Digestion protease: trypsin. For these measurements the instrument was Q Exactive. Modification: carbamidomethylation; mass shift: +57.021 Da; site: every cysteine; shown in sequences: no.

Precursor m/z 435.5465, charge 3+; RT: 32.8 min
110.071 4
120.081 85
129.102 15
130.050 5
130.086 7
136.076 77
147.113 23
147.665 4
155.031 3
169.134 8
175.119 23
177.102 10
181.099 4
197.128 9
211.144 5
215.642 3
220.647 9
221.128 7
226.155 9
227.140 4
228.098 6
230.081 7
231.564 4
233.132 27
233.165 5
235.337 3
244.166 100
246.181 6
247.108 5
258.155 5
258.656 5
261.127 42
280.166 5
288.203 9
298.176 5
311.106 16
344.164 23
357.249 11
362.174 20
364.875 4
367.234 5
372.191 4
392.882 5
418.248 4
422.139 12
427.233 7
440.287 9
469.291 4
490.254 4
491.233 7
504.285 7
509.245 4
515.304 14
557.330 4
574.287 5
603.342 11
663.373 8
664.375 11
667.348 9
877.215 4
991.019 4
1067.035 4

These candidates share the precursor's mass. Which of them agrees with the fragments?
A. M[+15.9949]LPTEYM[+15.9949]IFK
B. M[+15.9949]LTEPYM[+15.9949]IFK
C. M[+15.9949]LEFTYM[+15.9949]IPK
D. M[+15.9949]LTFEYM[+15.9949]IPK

M[+15.9949]LTFEYM[+15.9949]IPK, listed as D. b and y ions with a match: 2 for A, 3 for B, 6 for C and 8 for D.

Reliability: 99%
Fragment matches: 147.11 [y1], 244.17 [y2], 357.25 [y3], 504.29 [y4], 667.35 [y5], 261.13 [b2], 362.17 [b3], 509.25 [b4], 129.10 [y1-H2O], 130.09 [y1-NH3], 226.16 [y2-H2O], 227.14 [y2-NH3], 440.29 [y4-CH4SO], 197.13 [b2-CH4SO], 298.18 [b3-CH4SO], 344.16 [b3-H2O], 491.23 [b4-H2O], 574.29 [b5-CH4SO], 233.13 [a2], 211.14 [int. IP], 311.11 [int. YM[+15.9949]], 120.08 [F immonium], 136.08 [Y immonium]